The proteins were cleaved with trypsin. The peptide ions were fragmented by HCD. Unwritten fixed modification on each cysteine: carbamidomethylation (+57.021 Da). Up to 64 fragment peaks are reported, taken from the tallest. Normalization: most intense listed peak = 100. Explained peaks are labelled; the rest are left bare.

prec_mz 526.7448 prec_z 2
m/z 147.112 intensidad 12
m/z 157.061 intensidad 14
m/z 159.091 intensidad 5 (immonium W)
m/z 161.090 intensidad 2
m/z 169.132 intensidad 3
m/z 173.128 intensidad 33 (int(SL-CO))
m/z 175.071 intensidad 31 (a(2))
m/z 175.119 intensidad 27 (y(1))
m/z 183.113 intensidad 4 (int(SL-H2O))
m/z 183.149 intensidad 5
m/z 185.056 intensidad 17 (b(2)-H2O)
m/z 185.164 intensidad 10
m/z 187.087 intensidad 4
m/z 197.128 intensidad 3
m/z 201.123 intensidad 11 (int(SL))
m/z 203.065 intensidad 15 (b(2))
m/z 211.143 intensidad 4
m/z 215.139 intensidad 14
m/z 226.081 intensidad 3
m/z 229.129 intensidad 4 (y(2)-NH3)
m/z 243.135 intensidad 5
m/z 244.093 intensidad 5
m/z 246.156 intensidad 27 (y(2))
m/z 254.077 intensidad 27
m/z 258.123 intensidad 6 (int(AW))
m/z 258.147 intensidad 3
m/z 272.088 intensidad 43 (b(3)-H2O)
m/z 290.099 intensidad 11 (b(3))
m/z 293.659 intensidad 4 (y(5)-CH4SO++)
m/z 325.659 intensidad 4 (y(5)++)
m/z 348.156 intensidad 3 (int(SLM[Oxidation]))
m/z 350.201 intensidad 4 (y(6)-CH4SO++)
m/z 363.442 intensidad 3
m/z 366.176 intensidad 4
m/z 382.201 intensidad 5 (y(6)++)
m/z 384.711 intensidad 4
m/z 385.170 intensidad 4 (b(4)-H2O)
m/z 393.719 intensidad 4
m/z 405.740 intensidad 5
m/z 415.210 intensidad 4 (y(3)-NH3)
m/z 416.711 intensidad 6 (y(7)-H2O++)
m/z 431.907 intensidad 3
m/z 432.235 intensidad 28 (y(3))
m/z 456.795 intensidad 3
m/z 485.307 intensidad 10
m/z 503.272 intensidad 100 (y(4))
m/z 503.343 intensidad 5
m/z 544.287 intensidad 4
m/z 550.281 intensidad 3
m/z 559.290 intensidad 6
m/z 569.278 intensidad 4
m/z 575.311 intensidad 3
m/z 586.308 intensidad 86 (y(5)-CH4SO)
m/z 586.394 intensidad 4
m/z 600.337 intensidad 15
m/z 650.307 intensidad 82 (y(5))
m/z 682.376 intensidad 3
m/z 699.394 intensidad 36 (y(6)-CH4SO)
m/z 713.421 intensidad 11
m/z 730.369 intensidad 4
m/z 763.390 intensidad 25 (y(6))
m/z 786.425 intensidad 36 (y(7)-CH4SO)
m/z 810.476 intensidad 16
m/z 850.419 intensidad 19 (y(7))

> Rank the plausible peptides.
DSSLM[Oxidation]AWAR
Est. probability: 99%
Probably mixed in: LEPLDGPALK (2+), giving y(1) 147.112; b(2) 243.135; y(5) 485.307; y(6) 600.337; y(7) 713.421; y(8) 810.476